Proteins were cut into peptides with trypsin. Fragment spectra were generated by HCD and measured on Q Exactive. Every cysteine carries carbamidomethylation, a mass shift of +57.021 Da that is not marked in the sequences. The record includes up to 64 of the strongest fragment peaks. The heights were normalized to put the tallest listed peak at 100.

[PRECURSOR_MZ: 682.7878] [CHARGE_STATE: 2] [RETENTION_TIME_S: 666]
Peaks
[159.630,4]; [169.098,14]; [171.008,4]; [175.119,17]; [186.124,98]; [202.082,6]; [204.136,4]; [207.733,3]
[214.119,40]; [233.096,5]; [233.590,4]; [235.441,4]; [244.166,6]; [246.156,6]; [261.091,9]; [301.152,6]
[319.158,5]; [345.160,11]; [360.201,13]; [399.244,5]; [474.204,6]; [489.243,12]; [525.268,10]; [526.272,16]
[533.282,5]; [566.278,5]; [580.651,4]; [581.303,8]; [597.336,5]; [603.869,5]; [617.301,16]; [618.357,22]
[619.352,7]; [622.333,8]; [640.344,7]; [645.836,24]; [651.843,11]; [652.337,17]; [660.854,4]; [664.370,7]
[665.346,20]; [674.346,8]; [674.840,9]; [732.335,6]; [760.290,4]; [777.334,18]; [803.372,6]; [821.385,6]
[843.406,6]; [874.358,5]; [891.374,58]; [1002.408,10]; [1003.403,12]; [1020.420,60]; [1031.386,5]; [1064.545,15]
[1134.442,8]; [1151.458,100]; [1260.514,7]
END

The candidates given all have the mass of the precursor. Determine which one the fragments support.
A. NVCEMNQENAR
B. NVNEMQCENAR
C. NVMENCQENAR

Final answer: C, NVMENCQENAR. Tally of matched b and y ions: 7 for A, 7 for B and 12 for C.

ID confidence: confident
Explained peaks: 1151.458 is y_9, 186.124 is a_2, 1020.420 is y_8, 891.374 is y_7, 214.119 is b_2, 777.334 is y_6, 175.119 is y_1, 617.301 is y_5, 360.201 is y_3, 489.243 is y_4, 1003.403 is y_8-H2O isotope, 345.160 is b_3, 1002.408 is y_8-H2O, 261.091 is internal ME, 1134.442 is y_9-NH3, 246.156 is y_2, 474.204 is b_4, 233.096 is internal ME-CO